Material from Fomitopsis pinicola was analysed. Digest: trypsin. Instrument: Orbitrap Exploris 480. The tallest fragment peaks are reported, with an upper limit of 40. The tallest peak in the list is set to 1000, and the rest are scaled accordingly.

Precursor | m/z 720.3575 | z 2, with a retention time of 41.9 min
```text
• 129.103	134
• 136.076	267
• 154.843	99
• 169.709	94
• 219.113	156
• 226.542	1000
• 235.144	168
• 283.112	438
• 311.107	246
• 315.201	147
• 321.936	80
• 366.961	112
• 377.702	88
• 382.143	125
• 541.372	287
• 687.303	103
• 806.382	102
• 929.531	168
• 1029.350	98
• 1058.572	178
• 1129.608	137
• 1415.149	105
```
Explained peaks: 283.112 (a(2)), 541.372 (y(5)), 136.076 (immonium Y), 311.107 (b(2)), 1058.572 (y(10)), 929.531 (y(9)), 1129.608 (y(11)), 129.103 (y(1)-H2O), 382.143 (b(3))
Match: M(ox)YAEGTTEPLLAK (90%)
Modifications: oxidation on M1
Molecular formula: C63H102N14O22S
Intensity explained: 46%
Backbone bonds with an ion: 4 of 12
Residues whose order the peaks leave open: M1-Y2, G5-E8, P9-K13